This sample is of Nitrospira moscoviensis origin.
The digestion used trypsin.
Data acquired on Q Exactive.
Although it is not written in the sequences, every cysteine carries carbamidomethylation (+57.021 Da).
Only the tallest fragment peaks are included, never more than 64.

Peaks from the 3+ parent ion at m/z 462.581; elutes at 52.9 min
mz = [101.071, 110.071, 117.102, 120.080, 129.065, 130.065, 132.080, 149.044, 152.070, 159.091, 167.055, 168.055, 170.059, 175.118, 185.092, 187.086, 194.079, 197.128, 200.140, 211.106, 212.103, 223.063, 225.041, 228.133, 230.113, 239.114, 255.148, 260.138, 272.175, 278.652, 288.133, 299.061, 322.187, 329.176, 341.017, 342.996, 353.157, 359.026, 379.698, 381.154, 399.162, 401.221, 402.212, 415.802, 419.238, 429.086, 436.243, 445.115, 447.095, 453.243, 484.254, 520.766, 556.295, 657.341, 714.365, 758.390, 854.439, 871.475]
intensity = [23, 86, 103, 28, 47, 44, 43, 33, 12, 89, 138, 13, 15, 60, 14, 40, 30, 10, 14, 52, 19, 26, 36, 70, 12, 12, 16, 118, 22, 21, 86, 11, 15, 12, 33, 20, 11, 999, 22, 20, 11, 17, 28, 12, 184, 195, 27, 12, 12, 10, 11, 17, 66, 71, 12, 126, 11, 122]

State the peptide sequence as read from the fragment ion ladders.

A neutral mass of 1384.721 Da follows from the precursor at m/z 462.581 with charge 3+.

y series, read from the C-terminus, beginning at water plus a proton (19.018):
y1 175.118: +156.100 = R
y2 322.187: +147.069 = F
y3 419.238: +97.051 = P
y4 556.295: +137.057 = H
y5 657.341: +101.046 = T
y6 758.390: +101.049 = T
y7 871.475: +113.085 = L/I
Subtracting the last y ion from MH+: 514.25 = a gap (residues unknown)

b series, reading in from the N-terminus, initial value a proton (1.007):
b2 228.133: +227.126 = perhaps A + R, or L/I + N, or Q + V (order unknown)
b3 329.176: +101.043 = T

From b 329.176, y 871.475 and the neutral mass: 186.08 = W

What the steps support is (227.126 Da)TWLTTHPFR; they leave the rest open. Any L could be I.

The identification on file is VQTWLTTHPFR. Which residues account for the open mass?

VQ weighs 227.127, for the gap of 227.126.
Peptide mass: 1384.725 Da (calculated).

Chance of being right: 0.99
Fragment annotation:
m/z 101.071: imm. Q
m/z 110.071: imm. H
m/z 120.080: imm. F
m/z 159.091: imm. W
m/z 175.118: y1
m/z 200.140: a2
m/z 211.106: b2-NH3
m/z 228.133: b2
m/z 278.652: y4²⁺
m/z 322.187: y2
m/z 329.176: b3
m/z 379.698: y6²⁺
m/z 402.212: y3-NH3
m/z 419.238: y3
m/z 436.243: y7²⁺
m/z 453.243: int. LTTH
m/z 484.254: b8²⁺
m/z 520.766: y8-NH3²⁺
m/z 556.295: y4
m/z 657.341: y5
m/z 758.390: y6
m/z 854.439: y7-NH3
m/z 871.475: y7